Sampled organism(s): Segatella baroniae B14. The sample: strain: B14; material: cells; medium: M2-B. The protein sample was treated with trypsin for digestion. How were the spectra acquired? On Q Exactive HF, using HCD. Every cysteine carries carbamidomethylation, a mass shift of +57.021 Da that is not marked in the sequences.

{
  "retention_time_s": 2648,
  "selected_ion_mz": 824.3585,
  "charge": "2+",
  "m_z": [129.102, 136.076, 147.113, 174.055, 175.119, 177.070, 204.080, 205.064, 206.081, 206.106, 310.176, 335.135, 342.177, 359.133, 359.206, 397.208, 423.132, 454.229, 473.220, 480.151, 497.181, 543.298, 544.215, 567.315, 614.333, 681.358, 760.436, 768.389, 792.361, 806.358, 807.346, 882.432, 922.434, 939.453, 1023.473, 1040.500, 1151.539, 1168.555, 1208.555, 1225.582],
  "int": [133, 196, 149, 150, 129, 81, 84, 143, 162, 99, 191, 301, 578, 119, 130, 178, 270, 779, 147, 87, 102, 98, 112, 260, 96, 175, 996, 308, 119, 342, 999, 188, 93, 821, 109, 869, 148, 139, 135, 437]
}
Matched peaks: 129.102 is y1-H2O | 136.076 is immonium Y | 147.113 is y1 | 177.070 is a2 | 205.064 is b2 | 310.176 is y2 | 359.133 is b3-CH4SO | 397.208 is y3 | 423.132 is b3 | 454.229 is y4 | 480.151 is b4 | 544.215 is b5-CH4SO | 567.315 is y5 | 681.358 is y6 | 768.389 is y7 | 792.361 is p-CH4SO++ | 882.432 is y8 | 922.434 is y9-NH3 | 939.453 is y9 | 1023.473 is y10-NH3 | 1040.500 is y10 | 1151.539 is y11-NH3 | 1168.555 is y11 | 1208.555 is y12-NH3 | 1225.582 is y12
Candidate peptides:
- M[Oxidation]GW[Dioxidation]GQTGNSNIGSYK	probable, 90%
Modified residues: oxidation on M1 and dioxidation on W3; Calculated monoisotopic mass: 1646.6995 Da; Matched intensity: 59%; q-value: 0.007; Organism: Segatella baroniae; Neutral mass: 1646.702 Da; Residues whose order the peaks leave open: M1-G2